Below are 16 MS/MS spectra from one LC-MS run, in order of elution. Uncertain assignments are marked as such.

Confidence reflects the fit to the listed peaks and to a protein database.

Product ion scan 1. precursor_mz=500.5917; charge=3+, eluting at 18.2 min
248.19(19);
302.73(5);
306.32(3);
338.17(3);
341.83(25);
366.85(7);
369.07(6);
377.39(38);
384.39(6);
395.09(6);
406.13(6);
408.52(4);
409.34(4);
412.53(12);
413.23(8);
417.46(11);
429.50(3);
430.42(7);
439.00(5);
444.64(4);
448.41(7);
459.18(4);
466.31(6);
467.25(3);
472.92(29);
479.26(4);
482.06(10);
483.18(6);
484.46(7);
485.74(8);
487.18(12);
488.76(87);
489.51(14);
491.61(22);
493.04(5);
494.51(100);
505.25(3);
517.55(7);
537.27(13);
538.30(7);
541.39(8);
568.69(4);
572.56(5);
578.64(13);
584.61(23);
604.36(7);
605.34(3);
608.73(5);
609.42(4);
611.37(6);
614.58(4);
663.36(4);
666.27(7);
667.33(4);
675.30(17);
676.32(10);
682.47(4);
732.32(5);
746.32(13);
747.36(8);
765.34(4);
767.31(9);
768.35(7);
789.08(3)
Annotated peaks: y2 = 338.17; y3 = 466.31; y4 = 537.27; y5 = 666.27; y6 = 767.31; b3 = 505.25; b4 = 604.36; b5 = 732.32; b6²⁺ = 417.46; b7²⁺ = 482.06; y8-H2O²⁺ = 488.76; b3-H2O = 487.18; b7-H2O²⁺ = 472.92; prec-H2O³⁺ = 494.51; b4 isotope = 605.34
Call: [TMT6plex]-SGMVQTEAQYR via the M+1 peak 0.99
PTMs: a TMT 6/10/11-plex tag on the N-terminus

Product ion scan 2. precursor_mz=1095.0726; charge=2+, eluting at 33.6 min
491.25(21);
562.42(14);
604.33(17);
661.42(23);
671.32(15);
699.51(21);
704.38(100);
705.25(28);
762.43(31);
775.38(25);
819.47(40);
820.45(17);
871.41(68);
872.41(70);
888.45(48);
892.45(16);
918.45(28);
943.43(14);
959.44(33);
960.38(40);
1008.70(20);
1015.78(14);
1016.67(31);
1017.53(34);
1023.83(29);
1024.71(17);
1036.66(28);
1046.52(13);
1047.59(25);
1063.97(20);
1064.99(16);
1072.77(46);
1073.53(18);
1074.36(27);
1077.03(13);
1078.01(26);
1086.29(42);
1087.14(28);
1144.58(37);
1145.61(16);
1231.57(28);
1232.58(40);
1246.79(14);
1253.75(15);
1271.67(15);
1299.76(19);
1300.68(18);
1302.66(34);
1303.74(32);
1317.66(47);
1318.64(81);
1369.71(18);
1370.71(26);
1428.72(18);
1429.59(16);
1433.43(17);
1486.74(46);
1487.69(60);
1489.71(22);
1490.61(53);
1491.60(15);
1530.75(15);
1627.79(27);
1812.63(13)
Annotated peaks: y4 = 819.47; y5 = 918.45; y8 = 1246.79; y9 = 1317.66; y11 = 1489.71; b2 = 491.25; b3 = 562.42; b4 = 699.51; b6 = 871.41; b11 = 1369.71; y9-H2O = 1299.76; a4 = 671.32; y4 isotope = 820.45; y9-H2O isotope = 1300.68
Call: [TMT6plex]-FNAHGDANTIVC[Nethylmaleimide]NTK[TMT6plex] via the M+1 peak 0.98
PTMs: a TMT 6/10/11-plex tag on the N-terminus, N-ethylmaleimide on C12 and a TMT 6/10/11-plex tag on K15

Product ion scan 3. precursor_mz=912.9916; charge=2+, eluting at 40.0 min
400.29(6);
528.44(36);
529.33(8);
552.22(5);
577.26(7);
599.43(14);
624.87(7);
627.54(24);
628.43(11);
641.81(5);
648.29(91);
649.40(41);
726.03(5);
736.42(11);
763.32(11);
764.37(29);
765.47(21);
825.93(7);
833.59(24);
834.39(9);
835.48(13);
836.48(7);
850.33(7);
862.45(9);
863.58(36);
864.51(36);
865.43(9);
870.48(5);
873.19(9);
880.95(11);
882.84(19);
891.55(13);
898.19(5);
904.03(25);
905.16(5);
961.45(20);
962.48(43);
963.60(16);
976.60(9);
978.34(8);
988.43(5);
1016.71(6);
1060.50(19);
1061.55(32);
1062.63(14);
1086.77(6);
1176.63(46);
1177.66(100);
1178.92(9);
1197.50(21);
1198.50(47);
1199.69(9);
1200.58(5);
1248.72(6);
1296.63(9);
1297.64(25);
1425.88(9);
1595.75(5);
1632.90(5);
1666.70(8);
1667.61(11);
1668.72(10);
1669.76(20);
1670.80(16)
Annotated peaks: y4 = 577.26; y5 = 648.29; y6 = 763.32; y7 = 862.45; y8 = 961.45; y9 = 1060.50; y10 = 1197.50; y11 = 1296.63; b2 = 400.29; b3 = 528.44; b4 = 627.54; b5 = 764.37; b6 = 863.58; b7 = 962.48; b8 = 1061.55; b9 = 1176.63; b13-NH3 = 1632.90; a5 = 736.42; a6 = 835.48; a4 or y10²⁺ = 599.43; b3 isotope = 529.33; b4 isotope = 628.43; y5 isotope = 649.40; b7 isotope = 963.60; b8 isotope = 1062.63
Call: [TMT6plex]-GLQVHVVVDAC[Nethylmaleimide]SSR via the M+1 peak 0.98
PTMs: a TMT 6/10/11-plex tag on the N-terminus and N-ethylmaleimide on C11

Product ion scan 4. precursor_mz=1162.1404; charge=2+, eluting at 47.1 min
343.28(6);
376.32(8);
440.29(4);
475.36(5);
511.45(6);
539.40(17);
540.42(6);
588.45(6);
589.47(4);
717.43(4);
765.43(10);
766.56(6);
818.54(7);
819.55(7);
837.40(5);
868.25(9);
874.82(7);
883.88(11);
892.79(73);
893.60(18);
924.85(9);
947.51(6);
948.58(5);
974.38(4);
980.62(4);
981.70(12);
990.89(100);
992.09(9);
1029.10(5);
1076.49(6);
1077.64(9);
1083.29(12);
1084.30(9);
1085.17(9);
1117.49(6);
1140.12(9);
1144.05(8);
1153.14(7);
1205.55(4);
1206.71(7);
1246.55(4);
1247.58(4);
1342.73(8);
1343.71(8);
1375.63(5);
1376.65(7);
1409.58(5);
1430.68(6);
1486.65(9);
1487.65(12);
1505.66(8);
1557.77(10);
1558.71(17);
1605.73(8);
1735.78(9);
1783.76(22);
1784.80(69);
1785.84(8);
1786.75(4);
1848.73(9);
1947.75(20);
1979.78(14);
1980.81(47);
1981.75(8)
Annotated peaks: y1 = 376.32; y2 = 475.36; y3 = 588.45; y4 = 717.43; y6 = 947.51; y7 = 1076.49; y8 = 1205.55; y9 = 1342.73; y11 = 1486.65; y12 = 1557.77; y14 = 1783.76; y14²⁺ = 892.79; y16 = 1979.78; y16²⁺ = 990.89; b1 = 343.28; b2 = 440.29; b3 = 539.40; b5 = 765.43; b8 = 980.62; b9 = 1117.49; b10 = 1246.55; b11 = 1375.63; b13 = 1605.73; b14²⁺ = 868.25; y16-H2O²⁺ = 981.70; a3 = 511.45; b3 isotope = 540.42; b5 isotope = 766.56; b10 isotope = 1247.58; y9 isotope = 1343.71
Call: [TMT6plex]-LPVPEAGSHEEETELVK[TMT6plex] via the M+1 peak 0.99
PTMs: a TMT 6/10/11-plex tag on the N-terminus and a TMT 6/10/11-plex tag on K17

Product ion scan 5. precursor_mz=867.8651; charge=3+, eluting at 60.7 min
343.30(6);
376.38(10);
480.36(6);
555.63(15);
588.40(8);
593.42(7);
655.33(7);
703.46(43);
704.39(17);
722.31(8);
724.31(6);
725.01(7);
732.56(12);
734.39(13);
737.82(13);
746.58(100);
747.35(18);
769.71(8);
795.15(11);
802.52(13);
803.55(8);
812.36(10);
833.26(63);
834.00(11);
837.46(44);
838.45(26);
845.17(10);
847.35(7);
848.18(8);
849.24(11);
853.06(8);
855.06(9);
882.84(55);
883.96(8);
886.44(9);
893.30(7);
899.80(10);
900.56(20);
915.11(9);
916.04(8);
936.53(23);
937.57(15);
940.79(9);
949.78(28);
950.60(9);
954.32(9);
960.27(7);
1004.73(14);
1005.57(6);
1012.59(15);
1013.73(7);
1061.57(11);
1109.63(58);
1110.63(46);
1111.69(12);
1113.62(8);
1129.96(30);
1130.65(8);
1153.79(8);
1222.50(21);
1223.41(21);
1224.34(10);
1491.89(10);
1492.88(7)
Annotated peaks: y1 = 376.38; y4 = 703.46; y5 = 802.52; y7 = 1012.59; y8 = 1109.63; y8²⁺ = 555.63; y9²⁺ = 734.39; y11²⁺ = 833.26; y12²⁺ = 882.84; y14²⁺ = 1004.73; y15²⁺ = 1061.57; y16²⁺ = 1129.96; b1 = 343.30; b2 = 480.36; b3 = 593.42; b4 = 722.31; b5 = 837.46; b6 = 936.53; b9 = 1491.89; b9²⁺ = 746.58; b10²⁺ = 795.15; b13²⁺ = 949.78; b16²⁺ = 1113.62; y3-H2O = 588.40; y9-H2O²⁺ = 725.01; y5 isotope = 803.55; b5 isotope = 838.45; b6 isotope = 937.57; y7 isotope = 1013.73; y8 isotope = 1110.63; b9 isotope = 1492.88
Call: [TMT6plex]-LHIEDVPTK[TMT6plex]PPIVPTEK[TMT6plex] via the M+1 peak 0.99
PTMs: a TMT 6/10/11-plex tag on the N-terminus, a TMT 6/10/11-plex tag on K9 and a TMT 6/10/11-plex tag on K17

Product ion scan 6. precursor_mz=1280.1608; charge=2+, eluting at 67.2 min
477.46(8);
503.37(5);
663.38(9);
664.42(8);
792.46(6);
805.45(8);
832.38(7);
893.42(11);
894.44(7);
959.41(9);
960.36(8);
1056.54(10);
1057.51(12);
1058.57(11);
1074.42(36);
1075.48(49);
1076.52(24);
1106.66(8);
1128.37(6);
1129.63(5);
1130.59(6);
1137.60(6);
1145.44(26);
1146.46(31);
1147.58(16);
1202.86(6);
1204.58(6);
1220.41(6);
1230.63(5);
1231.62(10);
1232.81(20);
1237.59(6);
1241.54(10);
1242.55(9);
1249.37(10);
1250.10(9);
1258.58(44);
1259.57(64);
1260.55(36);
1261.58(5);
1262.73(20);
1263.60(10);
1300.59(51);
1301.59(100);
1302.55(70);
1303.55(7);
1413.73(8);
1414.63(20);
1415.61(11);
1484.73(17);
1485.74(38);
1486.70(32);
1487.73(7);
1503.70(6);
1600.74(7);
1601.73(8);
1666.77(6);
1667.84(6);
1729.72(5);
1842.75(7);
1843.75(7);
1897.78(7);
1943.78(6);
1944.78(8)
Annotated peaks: y2 = 477.46; y4 = 663.38; y5 = 792.46; y6 = 893.42; y7 = 1056.54; y9 = 1300.59; y10 = 1413.73; y11 = 1484.73; y14 = 1842.75; y15 = 1943.78; b3 = 503.37; b6 = 832.38; b8 = 1075.48; b9 = 1146.46; b10 = 1259.57; b12 = 1503.70; b13 = 1666.77; b8-H2O = 1057.51; b9-H2O = 1128.37; b10-H2O = 1241.54; b12-H2O = 1485.74; a10 = 1231.62; y6 isotope = 894.44; b8 isotope = 1076.52; b9 isotope = 1147.58; b10 isotope = 1260.55; b12-H2O isotope = 1486.70; b13 isotope = 1667.84; y14 isotope = 1843.75; y15 isotope = 1944.78
Call: [TMT6plex]-DASLTN[Deamidated]QDALPFYTEGETK[TMT6plex] 0.85; other 0.15
PTMs: a TMT 6/10/11-plex tag on the N-terminus, deamidation on N6 and a TMT 6/10/11-plex tag on K19

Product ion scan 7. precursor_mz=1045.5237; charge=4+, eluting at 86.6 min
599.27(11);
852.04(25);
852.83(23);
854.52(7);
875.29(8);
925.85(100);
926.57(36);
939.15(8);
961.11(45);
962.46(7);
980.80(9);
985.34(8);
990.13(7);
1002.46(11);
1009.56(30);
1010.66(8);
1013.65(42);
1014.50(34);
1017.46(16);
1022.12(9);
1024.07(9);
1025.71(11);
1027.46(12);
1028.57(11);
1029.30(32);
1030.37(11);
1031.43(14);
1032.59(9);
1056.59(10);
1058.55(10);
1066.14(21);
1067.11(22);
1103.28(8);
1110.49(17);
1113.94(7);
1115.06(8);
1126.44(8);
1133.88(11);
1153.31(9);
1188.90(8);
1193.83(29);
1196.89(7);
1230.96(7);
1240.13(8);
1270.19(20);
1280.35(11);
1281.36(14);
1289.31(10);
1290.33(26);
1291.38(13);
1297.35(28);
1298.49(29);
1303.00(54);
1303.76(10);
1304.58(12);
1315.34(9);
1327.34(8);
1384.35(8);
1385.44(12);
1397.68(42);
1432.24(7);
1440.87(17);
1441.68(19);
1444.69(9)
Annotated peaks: y4 = 599.27; y8 = 985.34; y18²⁺ = 980.80; y19²⁺ = 1024.07; y28³⁺ = 1025.71; b12²⁺ = 852.04; b13²⁺ = 925.85; b15²⁺ = 1009.56; b16²⁺ = 1066.14; b18²⁺ = 1153.31; b19²⁺ = 1196.89; b20²⁺ = 1240.13; b23²⁺ = 1397.68; b24²⁺ = 1440.87; y7-NH3 = 854.52
Call: [TMT6plex]-LLYEIQNRDEQAFPALSSSSVSQSPSQNSNAC[Nethylmaleimide]VPR via the M+2 peak 0.85; other 0.15
PTMs: a TMT 6/10/11-plex tag on the N-terminus and N-ethylmaleimide on C32

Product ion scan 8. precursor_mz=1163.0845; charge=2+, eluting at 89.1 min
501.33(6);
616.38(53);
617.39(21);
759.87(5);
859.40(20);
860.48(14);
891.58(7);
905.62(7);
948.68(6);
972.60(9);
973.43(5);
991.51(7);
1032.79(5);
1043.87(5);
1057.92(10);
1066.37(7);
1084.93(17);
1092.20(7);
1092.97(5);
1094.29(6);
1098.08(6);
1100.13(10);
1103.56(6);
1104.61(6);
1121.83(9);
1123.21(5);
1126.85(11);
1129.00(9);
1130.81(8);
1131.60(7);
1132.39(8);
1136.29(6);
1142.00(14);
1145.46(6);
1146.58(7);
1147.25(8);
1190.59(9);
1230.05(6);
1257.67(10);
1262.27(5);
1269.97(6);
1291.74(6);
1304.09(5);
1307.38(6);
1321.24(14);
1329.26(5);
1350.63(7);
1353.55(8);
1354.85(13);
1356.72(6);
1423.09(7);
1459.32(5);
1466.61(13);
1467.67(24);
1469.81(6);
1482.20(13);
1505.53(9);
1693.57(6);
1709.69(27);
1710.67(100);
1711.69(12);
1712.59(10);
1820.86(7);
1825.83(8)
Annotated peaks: y6 = 1103.56; y7 = 1190.59; y8 = 1353.55; y9 = 1466.61; y12 = 1709.69; b3 = 501.33; b4 = 616.38; b7 = 859.40; b8 = 972.60; b4 isotope = 617.39; b7 isotope = 860.48; b8 isotope = 973.43
Call: [TMT6plex]-ASLN[Deamidated]GADIYSGC[Nethylmaleimide]C[Nethylmaleimide]TLK[TMT6plex] 0.85; other 0.15
PTMs: a TMT 6/10/11-plex tag on the N-terminus, deamidation on N4, N-ethylmaleimide on C12, N-ethylmaleimide on C13 and a TMT 6/10/11-plex tag on K16

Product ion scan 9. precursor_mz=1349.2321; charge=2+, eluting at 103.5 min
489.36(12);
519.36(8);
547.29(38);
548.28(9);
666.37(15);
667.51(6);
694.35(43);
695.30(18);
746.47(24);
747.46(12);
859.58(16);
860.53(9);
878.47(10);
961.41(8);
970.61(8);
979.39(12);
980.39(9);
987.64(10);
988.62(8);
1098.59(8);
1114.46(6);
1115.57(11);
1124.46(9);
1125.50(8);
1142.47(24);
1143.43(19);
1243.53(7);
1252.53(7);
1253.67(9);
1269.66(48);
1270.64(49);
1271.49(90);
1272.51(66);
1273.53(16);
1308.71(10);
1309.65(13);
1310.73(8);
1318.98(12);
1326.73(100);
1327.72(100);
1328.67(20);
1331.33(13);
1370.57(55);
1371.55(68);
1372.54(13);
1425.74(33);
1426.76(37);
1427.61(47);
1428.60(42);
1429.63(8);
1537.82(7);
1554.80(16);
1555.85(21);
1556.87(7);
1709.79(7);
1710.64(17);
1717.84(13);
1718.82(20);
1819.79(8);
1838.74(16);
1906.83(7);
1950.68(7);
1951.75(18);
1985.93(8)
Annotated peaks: y2 = 489.36; y5 = 746.47; y7 = 987.64; y8 = 1115.57; y10 = 1269.66; y11 = 1326.73; y12 = 1425.74; y13 = 1554.80; y14 = 1717.84; b3 = 547.29; b4 = 694.35; b6 = 878.47; b7 = 979.39; b8 = 1142.47; b9 = 1271.49; b10 = 1370.57; b11 = 1427.61; b14 = 1709.79; y7-NH3 = 970.61; y8-NH3 = 1098.59; y11-H2O = 1308.71; y11-NH3 = 1309.65; y13-NH3 = 1537.82; y17-NH3 = 1985.93; b7-H2O = 961.41; b8-H2O = 1124.46; b15-H2O = 1819.79; a3 = 519.36; a4 = 666.37; a8 = 1114.46; a9 = 1243.53; y6 or y14²⁺ = 859.58; b3 isotope = 548.28; b4 isotope = 695.30; y5 isotope = 747.46; b7 isotope = 980.39; b8 isotope = 1143.43; b9 isotope = 1272.51; y11-NH3 isotope = 1310.73; y11 isotope = 1327.72; b11 isotope = 1428.60
Call: [TMT6plex]-GMEFPSTYEVGPGQQLGSILK[TMT6plex] via the M+1 peak 0.95
PTMs: a TMT 6/10/11-plex tag on the N-terminus and a TMT 6/10/11-plex tag on K21

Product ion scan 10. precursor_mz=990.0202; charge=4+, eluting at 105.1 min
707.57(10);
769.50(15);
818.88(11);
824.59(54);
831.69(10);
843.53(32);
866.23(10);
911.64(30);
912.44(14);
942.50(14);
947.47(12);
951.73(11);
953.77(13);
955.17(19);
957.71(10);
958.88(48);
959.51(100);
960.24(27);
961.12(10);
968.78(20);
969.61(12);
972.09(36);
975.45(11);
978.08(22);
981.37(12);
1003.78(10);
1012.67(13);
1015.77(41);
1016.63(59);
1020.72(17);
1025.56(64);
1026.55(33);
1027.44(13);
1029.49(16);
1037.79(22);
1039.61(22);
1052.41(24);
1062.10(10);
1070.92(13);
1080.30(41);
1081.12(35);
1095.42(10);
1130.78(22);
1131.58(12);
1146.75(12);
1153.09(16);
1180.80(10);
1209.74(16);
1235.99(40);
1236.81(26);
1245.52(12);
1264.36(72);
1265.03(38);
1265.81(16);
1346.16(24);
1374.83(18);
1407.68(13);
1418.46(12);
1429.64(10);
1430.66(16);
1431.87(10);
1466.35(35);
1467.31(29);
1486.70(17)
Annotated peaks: y15²⁺ = 958.88; y16²⁺ = 1015.77; y17²⁺ = 1080.30; y18²⁺ = 1130.78; y20²⁺ = 1235.99; y21²⁺ = 1264.36; y21³⁺ = 843.53; y22²⁺ = 1346.16; y25²⁺ = 1466.35; y25³⁺ = 978.08; b5 = 769.50; b7 = 911.64; b8 = 1025.56; b10 = 1209.74; b13 = 1486.70; b18²⁺ = 1020.72; b17-H2O²⁺ = 955.17; b12 or b25²⁺ = 1429.64; b7 isotope = 912.44; b8 isotope = 1026.55
Call: [TMT6plex]-LQQGLAANPSGYGPLTELPDWSFADGRPAPPM[Oxidation]K[TMT6plex] via the M+1 peak 0.65; [TMT6plex]-LQQGLAANPSGYGPLTELPDWSFADGRP[Oxidation]APPMK[TMT6plex] via the M+1 peak 0.05; [TMT6plex]-LQQGLAANPSGYGPLTELPDWSFADGRPAP[Oxidation]PMK[TMT6plex] via the M+1 peak 0.05; [TMT6plex]-LQQGLAANPSGYGPLTELPDWSFADGRPAPP[Oxidation]MK[TMT6plex] via the M+1 peak 0.05; other 0.20
The fragments leave the site open.

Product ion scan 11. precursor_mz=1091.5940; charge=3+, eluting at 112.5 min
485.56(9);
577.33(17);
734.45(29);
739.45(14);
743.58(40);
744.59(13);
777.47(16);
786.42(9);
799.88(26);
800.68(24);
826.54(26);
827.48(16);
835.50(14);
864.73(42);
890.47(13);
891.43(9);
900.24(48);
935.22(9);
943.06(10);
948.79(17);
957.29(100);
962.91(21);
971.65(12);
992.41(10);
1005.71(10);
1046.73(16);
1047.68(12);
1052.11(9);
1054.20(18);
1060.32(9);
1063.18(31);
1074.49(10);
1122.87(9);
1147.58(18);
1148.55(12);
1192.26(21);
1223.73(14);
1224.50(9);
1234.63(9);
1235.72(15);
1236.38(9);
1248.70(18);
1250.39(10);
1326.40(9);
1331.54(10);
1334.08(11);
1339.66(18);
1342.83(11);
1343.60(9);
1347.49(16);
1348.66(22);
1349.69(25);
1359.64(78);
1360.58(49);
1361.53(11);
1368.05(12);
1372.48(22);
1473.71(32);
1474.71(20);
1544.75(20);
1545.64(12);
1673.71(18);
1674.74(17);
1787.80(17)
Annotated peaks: y4 = 577.33; y6 = 777.47; y7 = 890.47; y10 = 1147.58; y12 = 1359.64; y13 = 1474.71; y16 = 1787.80; y17²⁺ = 962.91; b5 = 739.45; b6 = 826.54; b10 = 1235.72; b12²⁺ = 743.58; b13²⁺ = 799.88; b14²⁺ = 864.73; b15²⁺ = 900.24; b16²⁺ = 957.29; b21²⁺ = 1192.26; b22²⁺ = 1248.70; b24-H2O²⁺ = 1339.66; b24²⁺ or b11 = 1348.66; b6 isotope = 827.48; y7 isotope = 891.43; y10 isotope = 1148.55; y12 isotope = 1360.58
Call: [TMT6plex]-VVTPLSPPTNLHLEAN[Deamidated]PDTGVLTVSWER 0.35; [TMT6plex]-VVTPLSPPTNLHLEANPDTGVLTVSWER via the M+1 peak 0.35; other 0.30
Deamidation and a 13C precursor both add about 1 Da.

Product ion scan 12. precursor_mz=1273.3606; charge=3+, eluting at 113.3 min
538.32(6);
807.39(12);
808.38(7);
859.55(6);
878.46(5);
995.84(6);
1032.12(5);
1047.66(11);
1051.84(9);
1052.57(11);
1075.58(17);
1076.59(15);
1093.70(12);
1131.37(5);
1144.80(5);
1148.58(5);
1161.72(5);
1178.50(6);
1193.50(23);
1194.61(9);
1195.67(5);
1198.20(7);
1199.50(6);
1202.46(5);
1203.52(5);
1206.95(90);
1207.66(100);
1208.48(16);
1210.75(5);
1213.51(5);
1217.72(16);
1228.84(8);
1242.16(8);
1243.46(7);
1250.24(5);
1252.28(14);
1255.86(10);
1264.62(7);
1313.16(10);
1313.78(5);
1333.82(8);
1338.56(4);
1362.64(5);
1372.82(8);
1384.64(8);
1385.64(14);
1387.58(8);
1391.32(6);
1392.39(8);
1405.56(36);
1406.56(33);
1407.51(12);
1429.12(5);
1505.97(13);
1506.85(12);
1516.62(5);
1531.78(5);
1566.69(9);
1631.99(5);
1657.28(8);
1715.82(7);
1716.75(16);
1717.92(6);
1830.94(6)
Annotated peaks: y7 = 1075.58; y7²⁺ = 538.32; y10 = 1384.64; y11 = 1531.78; y13 = 1715.82; y15²⁺ = 1093.70; y17²⁺ = 1206.95; y19²⁺ = 1313.16; y23²⁺ = 1505.97; b4 = 807.39; b5 = 878.46; b8 = 1193.50; b10 = 1405.56; b14²⁺ = 1051.84; b10-H2O = 1387.58; b20-H2O²⁺ = 1362.64; b4 isotope = 808.38; y7 isotope = 1076.59; b8 isotope = 1194.61; b10 isotope = 1406.56
Call: [TMT6plex]-YLWDASVEPDPEK[TMT6plex]IPSFPPDLGFPERK[TMT6plex] via the M+1 peak 0.90
PTMs: a TMT 6/10/11-plex tag on the N-terminus, a TMT 6/10/11-plex tag on K13 and a TMT 6/10/11-plex tag on K27

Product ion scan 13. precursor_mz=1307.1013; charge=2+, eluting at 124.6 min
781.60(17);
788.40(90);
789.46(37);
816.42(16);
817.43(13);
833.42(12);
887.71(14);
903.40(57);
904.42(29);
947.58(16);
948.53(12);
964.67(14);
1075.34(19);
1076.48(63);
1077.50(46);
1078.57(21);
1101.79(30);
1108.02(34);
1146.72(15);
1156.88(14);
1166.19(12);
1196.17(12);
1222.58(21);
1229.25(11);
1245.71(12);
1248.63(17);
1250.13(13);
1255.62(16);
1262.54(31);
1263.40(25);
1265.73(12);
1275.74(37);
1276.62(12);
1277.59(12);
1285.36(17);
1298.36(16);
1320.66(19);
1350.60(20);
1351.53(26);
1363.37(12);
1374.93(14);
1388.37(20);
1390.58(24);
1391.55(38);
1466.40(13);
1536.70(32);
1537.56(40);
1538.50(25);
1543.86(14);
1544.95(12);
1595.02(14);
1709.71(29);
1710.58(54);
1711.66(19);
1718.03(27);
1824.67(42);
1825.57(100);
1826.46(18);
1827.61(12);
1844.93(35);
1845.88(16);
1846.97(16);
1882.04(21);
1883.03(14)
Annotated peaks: y7 = 788.40; y8 = 903.40; y10 = 1075.34; y11 = 1222.58; y13 = 1350.60; y14 = 1536.70; y15²⁺ = 833.42; b4 = 816.42; b6 = 1076.48; b7 = 1262.54; b9 = 1390.58; b10 = 1537.56; b12 = 1709.71; b13 = 1824.67; y7 isotope = 789.46; y8 isotope = 904.42; b6 isotope = 1077.50; b7 isotope = 1263.40; b10 isotope = 1538.50
Call: [TMT6plex]-MC[Nethylmaleimide]INMEWGAFGDDGTLNDIR via the M+1 peak 0.99
PTMs: a TMT 6/10/11-plex tag on the N-terminus and N-ethylmaleimide on C2

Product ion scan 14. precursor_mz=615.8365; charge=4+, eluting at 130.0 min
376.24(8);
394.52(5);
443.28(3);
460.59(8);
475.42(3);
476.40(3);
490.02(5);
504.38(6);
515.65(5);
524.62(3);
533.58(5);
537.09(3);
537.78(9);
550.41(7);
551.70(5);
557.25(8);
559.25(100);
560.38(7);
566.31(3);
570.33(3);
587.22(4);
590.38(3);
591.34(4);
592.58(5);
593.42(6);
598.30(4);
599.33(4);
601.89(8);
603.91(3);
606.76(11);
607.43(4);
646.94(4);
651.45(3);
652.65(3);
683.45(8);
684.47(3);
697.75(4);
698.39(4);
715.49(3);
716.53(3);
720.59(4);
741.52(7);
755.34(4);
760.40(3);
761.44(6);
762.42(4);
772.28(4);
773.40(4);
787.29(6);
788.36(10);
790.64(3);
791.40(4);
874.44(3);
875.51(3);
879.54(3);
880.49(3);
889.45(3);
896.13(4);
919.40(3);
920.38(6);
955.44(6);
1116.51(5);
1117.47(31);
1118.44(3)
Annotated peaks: y1 = 376.24; y2 = 504.38; y3 = 651.45; b3 = 570.33; b4 = 683.45; b4 isotope = 684.47
Call: [TMT6plex]-VLQLPVVSGTC[Nethylmaleimide]EC[Nethylmaleimide]FQK[TMT6plex] via the M+1 peak 0.90
PTMs: a TMT 6/10/11-plex tag on the N-terminus, N-ethylmaleimide on C11, N-ethylmaleimide on C13 and a TMT 6/10/11-plex tag on K16

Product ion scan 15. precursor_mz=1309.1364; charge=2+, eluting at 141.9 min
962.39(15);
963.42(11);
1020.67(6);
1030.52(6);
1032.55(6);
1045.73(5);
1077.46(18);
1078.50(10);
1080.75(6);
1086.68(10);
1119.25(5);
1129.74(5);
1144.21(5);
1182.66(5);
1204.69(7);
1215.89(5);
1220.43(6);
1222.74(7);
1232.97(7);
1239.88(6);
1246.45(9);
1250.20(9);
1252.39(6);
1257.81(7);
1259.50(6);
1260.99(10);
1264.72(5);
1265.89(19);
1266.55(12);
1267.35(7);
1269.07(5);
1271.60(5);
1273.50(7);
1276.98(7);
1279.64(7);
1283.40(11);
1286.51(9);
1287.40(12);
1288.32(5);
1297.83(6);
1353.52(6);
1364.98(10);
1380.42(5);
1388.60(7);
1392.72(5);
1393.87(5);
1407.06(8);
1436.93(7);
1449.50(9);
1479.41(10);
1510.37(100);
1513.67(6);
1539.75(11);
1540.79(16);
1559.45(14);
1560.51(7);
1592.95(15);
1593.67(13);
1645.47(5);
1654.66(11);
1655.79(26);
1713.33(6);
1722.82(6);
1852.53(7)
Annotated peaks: y8 = 1264.72; y9 = 1392.72; y10 = 1539.75; y11 = 1654.66; b5 = 962.39; b6 = 1077.46; b11 = 1722.82; b5 isotope = 963.42; b6 isotope = 1078.50; y9 isotope = 1393.87
Call: [TMT6plex]-QNC[Nethylmaleimide]FDDFQC[Nethylmaleimide]AAEYLIK[TMT6plex] via the M+1 peak 0.75; other 0.25

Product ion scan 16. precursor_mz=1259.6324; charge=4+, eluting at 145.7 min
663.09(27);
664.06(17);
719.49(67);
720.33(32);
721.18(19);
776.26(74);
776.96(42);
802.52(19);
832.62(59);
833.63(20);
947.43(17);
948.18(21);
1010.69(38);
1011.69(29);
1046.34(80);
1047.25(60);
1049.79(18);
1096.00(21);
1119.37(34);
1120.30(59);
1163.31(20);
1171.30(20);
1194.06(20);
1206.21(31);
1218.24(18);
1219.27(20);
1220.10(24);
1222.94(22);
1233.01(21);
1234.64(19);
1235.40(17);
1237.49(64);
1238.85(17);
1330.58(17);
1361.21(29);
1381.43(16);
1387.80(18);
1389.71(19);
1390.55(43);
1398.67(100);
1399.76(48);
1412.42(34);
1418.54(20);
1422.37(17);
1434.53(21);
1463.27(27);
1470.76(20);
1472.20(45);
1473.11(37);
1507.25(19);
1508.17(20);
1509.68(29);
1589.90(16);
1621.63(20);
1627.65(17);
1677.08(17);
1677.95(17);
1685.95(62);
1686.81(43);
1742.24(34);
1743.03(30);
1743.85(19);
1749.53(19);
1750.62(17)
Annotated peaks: y10 = 1234.64; y24²⁺ = 1398.67; y25²⁺ = 1472.20; y28²⁺ = 1685.95; y29²⁺ = 1742.24; y31³⁺ = 1237.49; b3 = 802.52; b8²⁺ = 663.09; b9²⁺ = 719.49; b10²⁺ = 776.26; b11²⁺ = 832.62; b13²⁺ = 1010.69; b14²⁺ = 1046.34; y24-H2O²⁺ = 1389.71; y25-H2O²⁺ = 1463.27
Call: [TMT6plex]-NTK[TMT6plex]PPLSQLLIC[Nethylmaleimide]QAFPAVAQC[Nethylmaleimide]TLHTDDNATMQN[Deamidated]GGEC[Nethylmaleimide]LR via the M+2 peak 0.75; [TMT6plex]-NTK[TMT6plex]PPLSQLLIC[Nethylmaleimide]QAFPAVAQC[Nethylmaleimide]TLHTDDNATMQ[Deamidated]NGGEC[Nethylmaleimide]LR via the M+2 peak 0.05; other 0.20

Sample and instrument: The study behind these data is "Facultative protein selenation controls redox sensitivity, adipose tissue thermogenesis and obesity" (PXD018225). Species sampled: Mus musculus. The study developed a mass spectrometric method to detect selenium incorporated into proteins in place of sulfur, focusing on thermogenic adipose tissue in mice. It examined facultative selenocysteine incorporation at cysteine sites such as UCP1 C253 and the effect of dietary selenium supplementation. Peptides were produced with trypsin as the protease. These are CID spectra acquired on LTQ Orbitrap Velos. MS2 resolution: low (0.5 m/z tolerance).